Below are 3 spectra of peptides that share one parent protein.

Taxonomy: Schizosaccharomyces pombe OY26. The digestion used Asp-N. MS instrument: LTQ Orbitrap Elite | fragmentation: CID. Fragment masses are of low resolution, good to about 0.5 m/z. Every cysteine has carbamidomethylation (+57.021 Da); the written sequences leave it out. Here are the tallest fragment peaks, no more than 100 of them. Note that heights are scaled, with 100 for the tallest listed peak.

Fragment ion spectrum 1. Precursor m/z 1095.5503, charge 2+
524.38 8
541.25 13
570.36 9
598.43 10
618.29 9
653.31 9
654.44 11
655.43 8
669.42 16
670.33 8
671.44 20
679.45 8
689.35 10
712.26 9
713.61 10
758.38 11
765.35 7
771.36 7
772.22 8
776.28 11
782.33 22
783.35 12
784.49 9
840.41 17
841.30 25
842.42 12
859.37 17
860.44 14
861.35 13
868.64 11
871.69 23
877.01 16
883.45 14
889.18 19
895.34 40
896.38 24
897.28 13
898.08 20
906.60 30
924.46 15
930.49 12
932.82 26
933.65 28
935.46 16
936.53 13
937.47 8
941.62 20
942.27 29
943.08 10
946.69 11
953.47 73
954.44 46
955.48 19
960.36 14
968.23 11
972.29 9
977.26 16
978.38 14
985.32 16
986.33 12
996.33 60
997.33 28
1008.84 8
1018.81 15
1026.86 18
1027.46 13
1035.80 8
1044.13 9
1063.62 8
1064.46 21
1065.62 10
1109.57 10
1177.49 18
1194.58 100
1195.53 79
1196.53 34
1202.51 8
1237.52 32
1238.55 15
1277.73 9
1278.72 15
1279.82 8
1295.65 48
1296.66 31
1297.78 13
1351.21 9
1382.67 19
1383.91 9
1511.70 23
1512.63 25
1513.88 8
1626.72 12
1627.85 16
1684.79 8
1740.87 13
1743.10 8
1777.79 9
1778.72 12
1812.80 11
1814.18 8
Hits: {"DALLGQNKIQITSEDGGAASTT": "near certain, 99%"}
Fragment annotation: b7 (712.26), b8 (840.41), y10 (895.34), y10 13C (896.38), b18++ (906.60), b9-H2O (935.46), b9 (953.47), b9 13C (954.44), y11 (996.33), y11 13C (997.33), b10-H2O (1063.62), b10-NH3 (1064.46), b10-NH3 13C (1065.62), y12 (1109.57), b11-NH3 (1177.49), b11 (1194.58), b11 13C (1195.53), y13 (1237.52), y13 13C (1238.55), b12-H2O (1277.73), b12-NH3 (1278.72), b12-NH3 13C (1279.82), b12 (1295.65), b12 13C (1296.66), b13 (1382.67), b14 (1511.70), b14 13C (1512.63), b15 (1626.72), b17 (1740.87), y18 (1777.79), y18 13C (1778.72)

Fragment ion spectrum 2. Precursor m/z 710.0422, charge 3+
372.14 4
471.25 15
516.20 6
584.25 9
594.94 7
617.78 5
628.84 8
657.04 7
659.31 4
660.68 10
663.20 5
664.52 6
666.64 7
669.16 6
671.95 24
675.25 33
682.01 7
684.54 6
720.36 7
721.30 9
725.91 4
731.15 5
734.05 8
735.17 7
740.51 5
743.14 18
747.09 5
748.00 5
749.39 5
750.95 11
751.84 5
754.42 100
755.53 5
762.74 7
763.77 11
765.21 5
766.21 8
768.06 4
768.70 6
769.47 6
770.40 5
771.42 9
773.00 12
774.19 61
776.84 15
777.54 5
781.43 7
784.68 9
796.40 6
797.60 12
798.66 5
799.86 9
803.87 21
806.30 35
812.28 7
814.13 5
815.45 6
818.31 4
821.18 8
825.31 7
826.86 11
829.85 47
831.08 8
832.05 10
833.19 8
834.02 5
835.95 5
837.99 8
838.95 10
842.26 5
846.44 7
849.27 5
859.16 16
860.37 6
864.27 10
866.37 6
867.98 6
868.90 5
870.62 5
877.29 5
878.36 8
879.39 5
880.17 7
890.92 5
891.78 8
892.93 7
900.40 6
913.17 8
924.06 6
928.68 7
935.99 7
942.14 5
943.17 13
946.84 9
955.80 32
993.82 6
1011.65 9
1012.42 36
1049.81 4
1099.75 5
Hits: {"[Acetyl]-SNQVIVTNISPEVTEKQIS": "near certain, 99%"}
Fragment annotation: b3 (372.14), b4 (471.25), b5 (584.25), y14++ (773.00), y15++ (829.85), b16++ (891.78), y17++ (943.17), b17++ (955.80), b9 (1011.65), b18++ (1012.42)

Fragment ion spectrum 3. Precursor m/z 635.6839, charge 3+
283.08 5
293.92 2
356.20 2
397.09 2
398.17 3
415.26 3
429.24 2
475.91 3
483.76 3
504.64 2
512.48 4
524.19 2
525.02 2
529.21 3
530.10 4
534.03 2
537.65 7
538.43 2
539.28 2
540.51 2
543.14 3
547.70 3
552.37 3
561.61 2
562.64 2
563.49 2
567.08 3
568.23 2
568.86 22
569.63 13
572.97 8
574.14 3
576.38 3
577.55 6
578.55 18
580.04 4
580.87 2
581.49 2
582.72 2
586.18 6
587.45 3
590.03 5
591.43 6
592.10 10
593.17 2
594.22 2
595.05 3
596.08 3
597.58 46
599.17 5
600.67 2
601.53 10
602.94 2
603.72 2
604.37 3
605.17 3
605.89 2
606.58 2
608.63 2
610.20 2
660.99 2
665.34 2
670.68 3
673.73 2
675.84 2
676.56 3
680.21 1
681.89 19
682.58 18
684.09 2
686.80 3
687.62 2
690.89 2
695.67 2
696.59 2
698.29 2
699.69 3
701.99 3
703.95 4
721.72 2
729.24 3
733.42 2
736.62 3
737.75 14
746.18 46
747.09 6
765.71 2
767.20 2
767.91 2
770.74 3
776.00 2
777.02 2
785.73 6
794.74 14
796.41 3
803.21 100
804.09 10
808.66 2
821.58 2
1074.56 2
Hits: {"DGKNQLLGIHNEARRLA": "near certain, 99%"}
Fragment annotation: b5 (543.14), y10++ (568.86), y15+++ (578.55), y16+++ (597.58), y12++ (681.89), y13-NH3++ (737.75), y13++ (746.18), y14++ (803.21)

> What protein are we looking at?
Protein vip1 (vip1, P87216).

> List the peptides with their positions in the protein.
SNQVIVTNISPEVTEKQIS (2-20), DALLGQNKIQITSEDGGAASTT (61-82), DGKNQLLGIHNEARRLA (205-221).

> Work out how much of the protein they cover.
Coverage: 58 of 257 residues, 23%.